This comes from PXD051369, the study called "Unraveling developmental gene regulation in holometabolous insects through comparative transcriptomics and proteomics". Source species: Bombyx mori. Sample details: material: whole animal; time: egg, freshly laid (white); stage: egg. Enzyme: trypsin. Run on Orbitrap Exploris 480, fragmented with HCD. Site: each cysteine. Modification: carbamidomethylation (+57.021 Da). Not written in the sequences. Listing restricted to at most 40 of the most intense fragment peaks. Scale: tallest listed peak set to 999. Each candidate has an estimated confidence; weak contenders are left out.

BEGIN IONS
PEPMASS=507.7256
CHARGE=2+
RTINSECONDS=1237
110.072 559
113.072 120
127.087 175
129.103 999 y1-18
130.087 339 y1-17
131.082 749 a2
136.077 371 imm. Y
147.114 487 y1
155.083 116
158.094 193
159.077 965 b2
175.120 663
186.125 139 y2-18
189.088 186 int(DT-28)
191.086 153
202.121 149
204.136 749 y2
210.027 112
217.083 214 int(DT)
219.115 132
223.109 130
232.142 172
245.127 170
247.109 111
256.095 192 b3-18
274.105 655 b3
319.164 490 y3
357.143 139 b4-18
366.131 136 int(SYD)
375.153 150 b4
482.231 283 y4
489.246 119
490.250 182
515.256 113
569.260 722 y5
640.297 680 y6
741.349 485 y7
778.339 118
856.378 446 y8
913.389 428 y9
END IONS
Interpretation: TGDTASYDGK (high, 99%)
Chemical formula: C41H63N11O19
Monoisotopic mass: 1013.4302 Da
Precursor error: +6.4 ppm
Share of listed intensity explained: 74%
Cleavages seen: 9 of 9